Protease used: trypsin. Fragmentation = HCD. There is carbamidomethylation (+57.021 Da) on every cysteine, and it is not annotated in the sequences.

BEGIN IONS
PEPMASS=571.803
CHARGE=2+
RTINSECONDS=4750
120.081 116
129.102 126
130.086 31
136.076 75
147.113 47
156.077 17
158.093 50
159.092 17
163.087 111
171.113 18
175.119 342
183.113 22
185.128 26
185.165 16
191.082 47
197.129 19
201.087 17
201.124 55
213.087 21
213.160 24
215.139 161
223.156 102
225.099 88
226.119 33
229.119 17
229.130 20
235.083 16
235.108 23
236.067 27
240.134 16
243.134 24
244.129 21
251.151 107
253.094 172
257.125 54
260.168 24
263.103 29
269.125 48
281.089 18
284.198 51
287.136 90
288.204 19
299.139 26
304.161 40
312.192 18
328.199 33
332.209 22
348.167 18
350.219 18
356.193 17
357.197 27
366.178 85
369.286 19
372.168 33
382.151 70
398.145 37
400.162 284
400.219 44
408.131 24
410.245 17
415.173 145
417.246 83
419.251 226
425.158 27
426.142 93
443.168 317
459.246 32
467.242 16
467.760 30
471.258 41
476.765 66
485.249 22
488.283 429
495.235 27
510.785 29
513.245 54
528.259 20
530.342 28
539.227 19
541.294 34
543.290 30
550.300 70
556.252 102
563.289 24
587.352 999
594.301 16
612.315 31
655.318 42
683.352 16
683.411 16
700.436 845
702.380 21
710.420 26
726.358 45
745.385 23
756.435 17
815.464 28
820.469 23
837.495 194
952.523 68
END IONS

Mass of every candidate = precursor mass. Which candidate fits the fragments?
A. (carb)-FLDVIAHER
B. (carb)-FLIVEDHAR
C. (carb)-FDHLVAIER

C, which is (carb)-FDHLVAIER.

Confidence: 99%
Peaks accounted for:
587.35,y5
700.44,y6
488.28,y4
175.12,y1
443.17,b3
419.25,y7 2+
837.50,y7
253.09,int. DH
215.14,int. IE-CO
415.17,a3
120.08,immonium F
163.09,a1
251.15,int. HL
556.25,b4
223.16,int. HL-CO
287.14,y2-NH3
225.10,int. DH-CO
366.18,int. DHL
417.25,y3
952.52,y8
476.77,y8 2+
284.20,int. LVA
158.09,y1-NH3
191.08,b1
726.36,b6
400.22,y3-NH3
655.32,b5
471.26,y4-NH3
304.16,y2
467.76,y8-H2O 2+
425.16,b3-H2O
185.13,int. AI
213.16,int. LV
243.13,int. IE
563.29,prec-NH3 2+
820.47,y7-NH3
528.26,a4
350.22,int. HLV
171.11,int. VA
410.25,y7-H2O 2+
683.41,y6-NH3
185.17,int. LV-CO